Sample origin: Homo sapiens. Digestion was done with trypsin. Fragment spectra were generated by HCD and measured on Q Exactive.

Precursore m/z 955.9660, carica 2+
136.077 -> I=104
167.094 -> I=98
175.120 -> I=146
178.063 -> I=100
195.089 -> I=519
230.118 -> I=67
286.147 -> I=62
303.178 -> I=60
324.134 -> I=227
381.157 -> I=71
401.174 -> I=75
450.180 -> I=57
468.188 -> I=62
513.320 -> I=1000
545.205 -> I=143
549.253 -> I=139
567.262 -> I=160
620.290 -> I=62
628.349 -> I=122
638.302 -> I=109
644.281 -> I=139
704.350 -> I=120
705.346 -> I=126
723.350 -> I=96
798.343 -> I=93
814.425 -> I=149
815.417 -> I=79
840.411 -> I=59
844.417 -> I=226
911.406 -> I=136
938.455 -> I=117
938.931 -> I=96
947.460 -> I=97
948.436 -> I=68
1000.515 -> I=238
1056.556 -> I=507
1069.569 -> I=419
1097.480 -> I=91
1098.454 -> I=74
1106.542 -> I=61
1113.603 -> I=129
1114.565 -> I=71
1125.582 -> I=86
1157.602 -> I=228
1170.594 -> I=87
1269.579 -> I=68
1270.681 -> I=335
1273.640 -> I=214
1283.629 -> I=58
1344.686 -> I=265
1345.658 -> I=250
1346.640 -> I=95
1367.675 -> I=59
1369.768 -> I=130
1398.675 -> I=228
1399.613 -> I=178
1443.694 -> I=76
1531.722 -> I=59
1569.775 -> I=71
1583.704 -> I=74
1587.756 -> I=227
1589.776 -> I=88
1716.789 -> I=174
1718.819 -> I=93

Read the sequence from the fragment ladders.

For the precursor at m/z 955.9660 in charge state 2+, the neutral mass is 1909.917 Da.

y ladder (C-terminus first), start = water + proton (19.018):
y1 175.120: +156.102 = R
y2 303.178: +128.058 = Q
y4 513.320: +210.142 = a gap that could be L/I + P
y5 628.349: +115.029 = D
y6 814.425: +186.076 = W
y7 1000.515: +186.090 = W
y8 1113.603: +113.088 = L/I
y9 1273.640: +160.037 = C(+57.02)
y10 1344.686: +71.046 = A
From the last y ion to the whole peptide (MH+): 566.24 = a stretch of undetermined residues

Stepping through the b ions from the N-terminus, beginning from a proton (1.007):
b2 195.089: +194.082 = a gap that could be G + H
b3 324.134: +129.045 = E
b4 381.157: +57.023 = G
b5 468.188: +87.031 = S
b6 567.262: +99.074 = V
b7 638.302: +71.040 = A
b8 798.343: +160.041 = C(+57.02)

Sequence with mass gaps: [gap 194.082]EGSVAC(cam)LWWD[gap 210.142]QR. I and L are not distinguished.

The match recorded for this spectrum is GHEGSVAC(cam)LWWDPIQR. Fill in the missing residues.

Gap 194.082 -> GH (194.080)
Gap 210.142 -> PI (210.137)
Total: 1909.889 Da calculated, 1909.917 Da from the precursor.

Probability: 0.99
Annotation: 167.094 a2 | 175.120 y1 | 195.089 b2 | 286.147 y2-NH3 | 303.178 y2 | 324.134 b3 | 381.157 b4 | 450.180 b5-H2O | 468.188 b5 | 513.320 y4 | 549.253 b10²⁺ | 567.262 b6 | 620.290 b7-H2O | 628.349 y5 | 638.302 b7 | 798.343 b8 | 814.425 y6 | 911.406 b9 | 947.460 parent-NH3²⁺ | 1000.515 y7 | 1097.480 b10 | 1113.603 y8 | 1273.640 y9 | 1344.686 y10 | 1443.694 y11 | 1569.775 y13-H2O | 1587.756 y13 | 1716.789 y14 | 1718.819 b15-H2O